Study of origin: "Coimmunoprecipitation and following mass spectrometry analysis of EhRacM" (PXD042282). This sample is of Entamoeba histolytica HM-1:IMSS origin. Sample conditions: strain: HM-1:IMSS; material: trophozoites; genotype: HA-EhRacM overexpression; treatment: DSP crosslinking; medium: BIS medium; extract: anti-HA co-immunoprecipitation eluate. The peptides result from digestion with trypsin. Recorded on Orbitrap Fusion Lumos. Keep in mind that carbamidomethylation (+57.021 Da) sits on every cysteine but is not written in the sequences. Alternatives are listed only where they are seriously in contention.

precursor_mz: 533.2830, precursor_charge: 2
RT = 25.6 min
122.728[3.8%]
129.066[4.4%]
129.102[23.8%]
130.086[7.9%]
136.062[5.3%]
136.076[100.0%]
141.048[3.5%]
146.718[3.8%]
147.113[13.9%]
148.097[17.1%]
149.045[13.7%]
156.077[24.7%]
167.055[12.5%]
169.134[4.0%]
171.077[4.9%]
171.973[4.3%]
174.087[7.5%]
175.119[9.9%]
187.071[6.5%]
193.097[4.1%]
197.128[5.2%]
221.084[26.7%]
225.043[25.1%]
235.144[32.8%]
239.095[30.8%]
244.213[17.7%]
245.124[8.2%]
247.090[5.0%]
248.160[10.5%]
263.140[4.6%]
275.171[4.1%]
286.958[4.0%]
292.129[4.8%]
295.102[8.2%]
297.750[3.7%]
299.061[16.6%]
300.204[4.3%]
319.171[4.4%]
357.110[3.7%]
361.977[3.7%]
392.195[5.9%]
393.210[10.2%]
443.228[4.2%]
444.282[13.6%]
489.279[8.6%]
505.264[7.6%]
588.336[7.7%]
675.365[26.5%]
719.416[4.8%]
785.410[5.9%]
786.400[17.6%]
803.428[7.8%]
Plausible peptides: {"VYQSGSPVTK": "near certain, 99%"}
Molecular formula: C47H76N12O16; Precursor mass error: +1.1 ppm; Share of listed intensity explained: 48%; Organism: Entamoeba histolytica; Neutral mass: 1064.551 Da; Residues the ladder does not order: V1-Y2, G5-S6, P7-V8
Peak annotations:
- 147.113: y1
- 248.160: y2
- 444.282: y4
- 588.336: y6
- 675.365: y7
- 803.428: y8
- 263.140: b2
- 129.102: y1-H2O
- 130.086: y1-NH3
- 785.410: y8-H2O
- 786.400: y8-NH3
- 393.210: y8-H2O^2+
- 235.144: a2
- 169.134: int(PV-CO)
- 197.128: int(PV)
- 292.129: int(YQ)
- 136.076: imm Y